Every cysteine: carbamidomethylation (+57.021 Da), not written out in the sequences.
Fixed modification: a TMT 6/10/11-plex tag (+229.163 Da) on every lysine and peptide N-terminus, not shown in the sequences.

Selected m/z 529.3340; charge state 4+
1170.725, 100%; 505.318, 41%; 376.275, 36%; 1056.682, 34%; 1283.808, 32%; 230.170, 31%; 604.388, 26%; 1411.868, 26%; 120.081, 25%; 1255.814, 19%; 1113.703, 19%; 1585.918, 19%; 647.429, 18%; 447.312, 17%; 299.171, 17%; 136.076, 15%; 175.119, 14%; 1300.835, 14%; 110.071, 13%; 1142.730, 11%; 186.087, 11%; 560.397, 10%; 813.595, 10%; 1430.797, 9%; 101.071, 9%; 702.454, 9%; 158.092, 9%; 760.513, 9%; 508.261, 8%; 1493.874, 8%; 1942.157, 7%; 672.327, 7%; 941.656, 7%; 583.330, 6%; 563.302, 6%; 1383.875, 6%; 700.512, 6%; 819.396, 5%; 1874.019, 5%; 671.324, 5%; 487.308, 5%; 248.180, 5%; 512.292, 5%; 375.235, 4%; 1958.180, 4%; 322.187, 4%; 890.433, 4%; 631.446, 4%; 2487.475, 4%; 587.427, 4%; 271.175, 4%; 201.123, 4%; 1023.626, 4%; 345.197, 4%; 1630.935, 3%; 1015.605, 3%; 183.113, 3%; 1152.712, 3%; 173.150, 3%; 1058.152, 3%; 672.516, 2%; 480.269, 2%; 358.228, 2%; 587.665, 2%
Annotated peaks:
mz,ion
376.275,y1 +K
505.318,y2 +E
604.388,y3 +V
587.427,b1 +K
700.512,b2 +I
813.595,b3 +L
941.656,b4 +Q
1056.682,b5 +D
1113.703,b6 +G
1170.725,b7 +G
1283.808,b8 +L
1411.868,b9 +Q
487.308,y2-H2O
1152.712,b7-H2O
672.516,a2
1142.730,a7
1255.814,a8
1383.875,a9
299.171,internal-GLQ
101.071,imm Q
230.170,cleaved tag
ID: KILQDGGLQVVEK (secure)
Formula: C87[13C]12H171N20[15N]3O26; Monoisotopic mass: 2113.3079 Da; Mass error: -0.5 ppm; Bonds covered: 12 of 12; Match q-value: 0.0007; Protein: D-3-phosphoglycerate dehydrogenase (PHGDH, O43175); Protein positions: 21-33; Measured neutral mass: 2113.307 Da

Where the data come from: The biological material was derived from Homo sapiens. Sample conditions: material: esophageal biopsy; multiplexed: Barrett's esophagus, paired adjacent normal and non-Barrett's control biopsies. For digestion, trypsin was used. Instrument = Q Exactive HF-X. Processing: isotope clusters collapsed and converted to charge 1; other peaks left as measured.